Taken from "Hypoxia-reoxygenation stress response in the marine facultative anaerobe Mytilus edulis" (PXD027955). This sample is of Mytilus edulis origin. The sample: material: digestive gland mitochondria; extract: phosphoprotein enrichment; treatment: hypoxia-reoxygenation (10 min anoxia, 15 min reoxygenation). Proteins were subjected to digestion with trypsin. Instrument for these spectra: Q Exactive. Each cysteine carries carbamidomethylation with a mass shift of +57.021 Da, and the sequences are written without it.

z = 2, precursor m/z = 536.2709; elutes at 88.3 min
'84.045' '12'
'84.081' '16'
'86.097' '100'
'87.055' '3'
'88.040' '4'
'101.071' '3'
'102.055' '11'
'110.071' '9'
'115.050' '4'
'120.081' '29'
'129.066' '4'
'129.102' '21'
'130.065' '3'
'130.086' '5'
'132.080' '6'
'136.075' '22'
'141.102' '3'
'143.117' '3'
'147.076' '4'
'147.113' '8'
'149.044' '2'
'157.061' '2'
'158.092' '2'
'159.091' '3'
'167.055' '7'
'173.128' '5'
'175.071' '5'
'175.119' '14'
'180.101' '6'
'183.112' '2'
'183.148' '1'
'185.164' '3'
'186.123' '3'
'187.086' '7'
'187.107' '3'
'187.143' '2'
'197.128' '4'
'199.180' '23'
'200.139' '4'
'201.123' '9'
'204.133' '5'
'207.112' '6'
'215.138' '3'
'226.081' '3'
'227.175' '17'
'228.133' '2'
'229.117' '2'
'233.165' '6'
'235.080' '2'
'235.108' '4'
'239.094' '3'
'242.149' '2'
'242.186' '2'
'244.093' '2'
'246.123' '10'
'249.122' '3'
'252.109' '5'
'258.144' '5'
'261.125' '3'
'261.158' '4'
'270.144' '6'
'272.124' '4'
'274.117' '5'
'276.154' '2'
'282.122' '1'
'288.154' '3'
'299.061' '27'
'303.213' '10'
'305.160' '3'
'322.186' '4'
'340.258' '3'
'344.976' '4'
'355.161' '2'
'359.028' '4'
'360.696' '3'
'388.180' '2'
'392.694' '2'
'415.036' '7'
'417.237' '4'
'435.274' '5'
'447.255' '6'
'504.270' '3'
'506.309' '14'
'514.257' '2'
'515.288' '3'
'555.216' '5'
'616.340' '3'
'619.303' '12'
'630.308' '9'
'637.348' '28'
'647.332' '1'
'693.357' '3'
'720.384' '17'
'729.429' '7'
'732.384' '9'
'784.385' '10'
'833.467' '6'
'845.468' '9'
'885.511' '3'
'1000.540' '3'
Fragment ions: y1 +R 175.119, y2 +F 322.186, y3 +L 435.274, y4 +A 506.309, y5 +M 637.348, y6 +M[+15.9949] 784.385, y6(2+) 392.694, b2 +SS 175.071, b3 +L 288.154, y1-NH3 158.092, y2-NH3 305.160, y6-CH4SO 720.384, y6-CH4SO(2+) 360.696, y7-CH4SO 833.467, b2-H2O 157.061, b3-H2O 270.144, a2 147.076, precursor-CH4SO(2+) 504.270, immonium L/I 86.097, immonium F 120.081
Interpretation: SSLM[+15.9949]MALFR
Confidence: high, 98%
Error: +1.8 ppm | Intensity explained: 36% | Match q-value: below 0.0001 | Precursor neutral mass: 1070.527 Da | Residues whose order the peaks leave open: none
Likely also present: SWYAVDGVLTPDKR (3+, m/z 536.28): b2 274.117, y2 303.213, y5 616.340, y6 729.429, y8 885.511, y9 1000.540